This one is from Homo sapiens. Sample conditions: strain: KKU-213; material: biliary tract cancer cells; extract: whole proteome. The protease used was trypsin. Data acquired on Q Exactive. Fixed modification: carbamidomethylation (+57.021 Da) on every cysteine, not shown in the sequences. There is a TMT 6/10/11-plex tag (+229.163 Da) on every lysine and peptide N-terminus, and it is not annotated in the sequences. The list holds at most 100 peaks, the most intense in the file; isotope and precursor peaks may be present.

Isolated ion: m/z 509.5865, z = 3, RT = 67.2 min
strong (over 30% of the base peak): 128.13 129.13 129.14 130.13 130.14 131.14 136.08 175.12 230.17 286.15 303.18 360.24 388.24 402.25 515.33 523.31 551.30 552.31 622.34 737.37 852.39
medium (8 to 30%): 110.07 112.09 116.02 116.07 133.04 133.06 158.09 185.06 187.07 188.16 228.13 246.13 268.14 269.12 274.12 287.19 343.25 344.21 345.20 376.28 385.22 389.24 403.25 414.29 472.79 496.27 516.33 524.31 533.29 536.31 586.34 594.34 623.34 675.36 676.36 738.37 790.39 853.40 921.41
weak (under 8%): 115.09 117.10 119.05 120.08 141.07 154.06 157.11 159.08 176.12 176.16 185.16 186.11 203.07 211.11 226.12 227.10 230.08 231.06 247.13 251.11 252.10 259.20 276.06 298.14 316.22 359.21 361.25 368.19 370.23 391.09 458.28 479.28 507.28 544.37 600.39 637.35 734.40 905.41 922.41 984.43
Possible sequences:
1) GTYADDCLVQR	99%
Mods: only the fixed ones; Formula: C61[13C]4H104N17[15N]O22S; Theoretical neutral mass: 1525.7398 Da; Matched intensity: 80%; Bond coverage: 10 of 10; Protein: rRNA-processing protein FCF1 homolog (FCF1, Q9Y324); Organism: Homo sapiens; Observed mass: 1525.738 Da; Order not shown by the fragments: none
Peak assignments:
y1: 175.12
y2: 303.18
y3: 402.25
y4: 515.33
y5: 675.36
y6: 790.39
y7: 905.41
b1: 287.19
b2: 388.24
b3: 551.30
b4: 622.34
b5: 737.37
b6: 852.39
y1-H2O: 157.11
y1-NH3: 158.09
y2-NH3: 286.15
y3-NH3: 385.22
b2-H2O: 370.23
b3-H2O: 533.29
a1: 259.20
a2: 360.24
a3: 523.31
a4: 594.34
int AD-CO: 159.08
int AD: 187.07
int DD-CO: 203.07
int VQ: 228.13
int DD: 231.06
int CL-CO: 246.13
int CL: 274.12
int DC: 276.06
int DDC: 391.09
imm(R-NH3): 112.09
imm(C(cam)): 133.04
imm(Y): 136.08
intact tag: 230.17
reporter: 128.13
reporter: 129.13
reporter: 129.14
reporter: 130.13
reporter: 130.14
reporter: 131.14
y1+i: 176.12
int CL-CO+i: 247.13
a2+i: 361.25
b2+i: 389.24
y3+i: 403.25
y4+i: 516.33
a3+i: 524.31
b3+i: 552.31
b4+i: 623.34
y5+i: 676.36
b5+i: 738.37
b6+i: 853.40